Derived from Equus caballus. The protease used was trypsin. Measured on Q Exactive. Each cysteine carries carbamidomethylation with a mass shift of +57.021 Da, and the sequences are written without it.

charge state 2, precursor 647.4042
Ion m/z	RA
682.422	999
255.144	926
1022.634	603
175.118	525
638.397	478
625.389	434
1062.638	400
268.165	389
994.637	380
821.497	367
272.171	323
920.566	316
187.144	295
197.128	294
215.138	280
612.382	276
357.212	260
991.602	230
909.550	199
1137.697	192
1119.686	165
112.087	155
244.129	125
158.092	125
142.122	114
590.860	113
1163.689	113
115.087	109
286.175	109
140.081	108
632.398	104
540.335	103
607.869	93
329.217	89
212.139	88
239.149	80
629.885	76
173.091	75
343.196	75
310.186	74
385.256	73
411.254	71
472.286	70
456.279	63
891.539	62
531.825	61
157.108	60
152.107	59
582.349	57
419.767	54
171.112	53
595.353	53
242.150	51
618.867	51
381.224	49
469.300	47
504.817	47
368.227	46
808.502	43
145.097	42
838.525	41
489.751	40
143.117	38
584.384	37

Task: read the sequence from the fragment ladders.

At charge 2+, a precursor m/z of 647.4042 gives a neutral mass of 1292.794 Da.

y ions in order from the C-terminus, measured from water plus a proton (19.018):
y1 175.118: +156.100 = R
y2 272.171: +97.053 = P
y3 385.256: +113.085 = L/I
y4 472.286: +87.030 = S
y6 682.422: +210.136 = a gap that fits L/I + P (order open)
y7 838.525: +156.103 = R
From the end of the y ladder to the whole peptide (MH+): 455.28 = a gap of unknown composition

b ladder, starting at 1.007 for a proton, read from the N-terminus:
b2 215.138: +214.131 = a gap that fits L/I + T (order open)
b3 286.175: +71.037 = A
b4 357.212: +71.037 = A
b5 456.279: +99.067 = V
b6 612.382: +156.103 = R
b(n) 909.550: +297.168 = a gap of unknown composition
b(n) 1022.634: +113.084 = L/I
b(n) 1119.686: +97.052 = P
What is left from the last b ion to MH+ less water: 156.10 = R

Together the steps give <214.131>AAVR<210.136>SLPR, with each open stretch written as its mass. I and L are not distinguished.

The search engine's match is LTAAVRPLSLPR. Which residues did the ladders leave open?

LT accounts for the 214.131 gap (calc. 214.132).
PL accounts for the 210.136 gap (calc. 210.137).
The whole peptide comes to 1292.793 Da, against 1292.794 measured.

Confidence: 0.99
Interpreted peaks:
immonium R-NH3	112.087
int(AV-CO)	143.117
int(TA-CO)	145.097
y1-H2O	157.108
y1-NH3	158.092
int(AV)	171.112
int(TA)	173.091
y1	175.118
a2	187.144
b2-H2O	197.128
b2	215.138
int(AAV)	242.150
int(TAA)	244.129
y2-NH3	255.144
b3-H2O	268.165
y2	272.171
b3	286.175
a4	329.217
int(TAAV)	343.196
b4	357.212
y3-NH3	368.227
y3	385.256
y7-NH3^2+	411.254
y7^2+	419.767
b5	456.279
y8^2+	469.300
y4	472.286
y9^2+	504.817
y10-NH3^2+	531.825
y10^2+	540.335
y11-NH3^2+	582.349
a6	584.384
y11^2+	590.860
b6-NH3	595.353
b6	612.382
p-H2O^2+	638.397
y6	682.422
y7-NH3	821.497
y7	838.525
b9-H2O	891.539
b9	909.550
y8-NH3	920.566
y9-NH3	991.602
a10	994.637
b10	1022.634
y10-NH3	1062.638
b11	1119.686
y11-NH3	1163.689